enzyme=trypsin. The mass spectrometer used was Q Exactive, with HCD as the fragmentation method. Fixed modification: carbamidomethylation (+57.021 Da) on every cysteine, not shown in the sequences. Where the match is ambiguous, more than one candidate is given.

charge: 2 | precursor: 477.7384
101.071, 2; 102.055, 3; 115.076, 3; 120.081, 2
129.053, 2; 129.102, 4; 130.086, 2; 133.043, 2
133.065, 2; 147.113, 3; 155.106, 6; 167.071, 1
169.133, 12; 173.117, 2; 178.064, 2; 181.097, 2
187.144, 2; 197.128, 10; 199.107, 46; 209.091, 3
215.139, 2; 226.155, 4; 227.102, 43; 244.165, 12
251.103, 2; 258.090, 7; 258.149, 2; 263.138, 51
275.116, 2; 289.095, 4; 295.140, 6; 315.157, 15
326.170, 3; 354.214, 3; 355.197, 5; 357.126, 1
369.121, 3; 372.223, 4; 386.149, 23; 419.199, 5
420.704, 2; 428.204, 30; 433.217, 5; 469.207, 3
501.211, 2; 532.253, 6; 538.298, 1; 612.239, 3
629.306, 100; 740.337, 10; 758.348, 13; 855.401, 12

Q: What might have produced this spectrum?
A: VPEPCQPK (99%)

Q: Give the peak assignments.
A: immonium Q = 101.071, immonium E = 102.055, y1-H2O = 129.102, y1-NH3 = 130.086, immonium C(cam) = 133.043, y1 = 147.113, a2 = 169.133, b2 = 197.128, PE-CO internal = 199.107, PE-H2O internal = 209.091, y2-H2O = 226.155, PE internal = 227.102, y2 = 244.165, PC internal = 258.090, CQ internal = 289.095, y5 2+ = 315.157, b3 = 326.170, y3-H2O = 354.214, y3-NH3 = 355.197, y3 = 372.223, PCQ internal = 386.149, y7-H2O 2+ = 419.199, y7 2+ = 428.204, y4 = 532.253, PEPCQ internal = 612.239, y5 = 629.306, y6-H2O = 740.337, y6 = 758.348, y7 = 855.401

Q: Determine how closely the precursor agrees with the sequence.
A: Calculation gives m/z 477.7393, hence an error of -1.9 ppm.

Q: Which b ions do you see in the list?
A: b2 and b3.

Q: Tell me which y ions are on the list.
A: y1, y2, y3, y4, y5, y6 and y7.

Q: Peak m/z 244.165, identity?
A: Peak at m/z 244.165, assigned y2: the last 2 residues (PK), charge 1+.